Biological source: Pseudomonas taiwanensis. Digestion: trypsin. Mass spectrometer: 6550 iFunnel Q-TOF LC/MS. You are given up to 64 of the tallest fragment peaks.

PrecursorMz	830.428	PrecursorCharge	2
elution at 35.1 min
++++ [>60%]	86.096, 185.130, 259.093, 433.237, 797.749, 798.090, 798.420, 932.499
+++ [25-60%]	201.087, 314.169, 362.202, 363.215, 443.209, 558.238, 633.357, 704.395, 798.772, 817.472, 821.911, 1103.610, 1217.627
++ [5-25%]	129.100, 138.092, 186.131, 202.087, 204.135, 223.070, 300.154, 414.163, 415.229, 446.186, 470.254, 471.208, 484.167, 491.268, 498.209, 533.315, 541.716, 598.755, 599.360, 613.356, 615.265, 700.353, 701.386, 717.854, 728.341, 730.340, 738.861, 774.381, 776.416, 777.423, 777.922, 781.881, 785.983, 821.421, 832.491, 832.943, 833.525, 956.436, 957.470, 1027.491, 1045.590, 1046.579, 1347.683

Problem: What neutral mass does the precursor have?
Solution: 1658.841 Da, the result of (m/z minus 1.00728) times 2.

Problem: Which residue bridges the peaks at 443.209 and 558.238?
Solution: Subtraction gives 115.029, which matches the residue mass of asparagine (N) with deamidation (115.027).

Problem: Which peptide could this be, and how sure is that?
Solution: LAEEN[Deamidated]GIDLATVAGTGK 99%

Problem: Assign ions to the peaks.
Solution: 86.096: imm(L/I), 129.100: y1-H2O, 185.130: b2, 186.131: b2 isotope, 201.087: int AE, 204.135: y2, 259.093: int EE, 300.154: int DLA, 314.169: b3, 362.202: y4, 415.229: y5-H2O, 433.237: y5, 443.209: b4, 558.238: b5, 615.265: b6, 633.357: y7, 700.353: a7, 704.395: y8, 728.341: b7, 817.472: y9, 821.421: precursor-H2O²⁺, 821.911: precursor-NH3²⁺, 932.499: y10, 956.436: b9, 1027.491: b10, 1045.590: y11, 1217.627: y13